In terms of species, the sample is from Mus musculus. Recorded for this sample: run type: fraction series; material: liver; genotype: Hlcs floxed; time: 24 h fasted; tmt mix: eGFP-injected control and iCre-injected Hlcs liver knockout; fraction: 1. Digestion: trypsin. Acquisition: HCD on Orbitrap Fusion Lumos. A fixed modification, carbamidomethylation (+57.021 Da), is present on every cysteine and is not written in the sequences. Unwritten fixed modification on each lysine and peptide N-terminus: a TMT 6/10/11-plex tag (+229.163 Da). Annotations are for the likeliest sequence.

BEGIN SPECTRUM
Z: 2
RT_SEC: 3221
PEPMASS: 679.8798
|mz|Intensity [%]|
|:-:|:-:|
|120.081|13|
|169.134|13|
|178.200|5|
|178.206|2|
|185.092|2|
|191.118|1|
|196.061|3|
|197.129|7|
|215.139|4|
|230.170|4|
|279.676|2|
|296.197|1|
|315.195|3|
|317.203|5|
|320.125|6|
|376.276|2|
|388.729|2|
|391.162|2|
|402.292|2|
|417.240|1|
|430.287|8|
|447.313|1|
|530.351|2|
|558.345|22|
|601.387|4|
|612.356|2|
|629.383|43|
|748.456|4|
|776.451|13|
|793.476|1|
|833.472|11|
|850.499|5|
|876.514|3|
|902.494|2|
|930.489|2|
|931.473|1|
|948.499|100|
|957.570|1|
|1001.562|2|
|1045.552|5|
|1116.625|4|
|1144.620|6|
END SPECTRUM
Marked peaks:
948.499: b7
629.383: b4
558.345: b3
120.081: imm. F
776.451: b5
833.472: b6
430.287: b2
197.129: y2-18
1144.620: b9
320.125: internal-FGD
317.203: b1
1045.552: b8
215.139: y2
601.387: a4
230.170: tag ion
1116.625: a9
748.456: a5
402.292: a2
530.351: a3
930.489: b7-18
391.162: internal-AFGD
612.356: b4-17
296.197: y3-18
931.473: b7-17
Candidate peptides:
#1 SIQAFGDPVVP 99%
Mods: only the fixed ones; Molecular formula: C60[13C]4H100N13[15N]O18; Error: +0.4 ppm; Matched intensity: 84%; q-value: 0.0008; Protein match: Glucokinase regulatory protein (Gckr, Q91X44); Location: 613-623; Neutral mass: 1357.745 Da; Order taken from the database: V10-P11